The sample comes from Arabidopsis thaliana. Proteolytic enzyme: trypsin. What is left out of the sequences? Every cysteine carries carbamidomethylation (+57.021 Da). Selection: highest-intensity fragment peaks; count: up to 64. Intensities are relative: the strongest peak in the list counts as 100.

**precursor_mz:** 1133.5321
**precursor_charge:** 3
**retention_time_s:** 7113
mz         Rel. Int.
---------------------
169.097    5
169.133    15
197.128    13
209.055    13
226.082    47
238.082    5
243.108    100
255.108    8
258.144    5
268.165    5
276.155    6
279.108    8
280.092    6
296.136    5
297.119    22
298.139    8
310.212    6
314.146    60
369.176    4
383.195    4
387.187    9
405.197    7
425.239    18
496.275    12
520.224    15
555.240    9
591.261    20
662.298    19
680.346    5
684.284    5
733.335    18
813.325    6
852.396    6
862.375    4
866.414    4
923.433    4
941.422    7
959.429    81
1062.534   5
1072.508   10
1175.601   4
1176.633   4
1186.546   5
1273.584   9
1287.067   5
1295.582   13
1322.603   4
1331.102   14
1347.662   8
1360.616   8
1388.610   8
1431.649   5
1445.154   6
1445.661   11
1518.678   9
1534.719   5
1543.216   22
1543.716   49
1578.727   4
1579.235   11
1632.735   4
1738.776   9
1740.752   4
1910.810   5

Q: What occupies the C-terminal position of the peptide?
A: The residue is lysine (K).

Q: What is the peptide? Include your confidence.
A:
1. NQAPVLDAPFANHLGN[Deamidated]GYSASSNLPEAAADEEK	0.90

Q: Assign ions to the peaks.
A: 169.097: internal AP | 169.133: internal PV-CO | 197.128: internal PV | 226.082: b2-NH3 | 243.108: b2 | 258.144: y2-H2O | 268.165: internal APV | 276.155: y2 | 296.136: y5++ | 297.119: b3-NH3 | 298.139: internal PEA | 310.212: internal PVL | 314.146: b3 | 369.176: internal PEAA | 387.187: y3-H2O | 405.197: y3 | 425.239: internal PVLD | 496.275: internal PVLDA | 520.224: y4 | 555.240: internal PEAAAD | 591.261: y5 | 662.298: y6 | 680.346: internal PFANHL | 733.335: y7 | 862.375: y8 | 941.422: y9-H2O | 959.429: y9 | 1072.508: y10 | 1186.546: y11 | 1273.584: y12 | 1287.067: y25-NH3++ | 1295.582: y25++ | 1322.603: y26-NH3++ | 1331.102: y26++ | 1360.616: y13 | 1388.610: y27++ | 1431.649: y14 | 1445.154: y28++ | 1445.661: y28++ isotope | 1518.678: y15 | 1534.719: y30-NH3++ | 1543.216: y30++ | 1543.716: y30++ isotope | 1578.727: y31++ | 1579.235: y31++ isotope | 1738.776: y17 | 1910.810: y19

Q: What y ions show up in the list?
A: y2, y3, y4, y5, y6, y7, y8, y9, y10, y11, y12, y13, y14, y15, y17, y19, y25, y26, y27, y28, y30 and y31.

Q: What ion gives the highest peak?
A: m/z 243.108 corresponds to b2, i.e. the first 2 residues (NQ), charge 1+.

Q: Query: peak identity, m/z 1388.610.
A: Ion: y27++. m/z: 1388.610. Corresponds to the last 27 residues (DAPFANHLGNGYSASSNLPEAAADEEK), charge 2+.

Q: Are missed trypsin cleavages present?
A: Zero.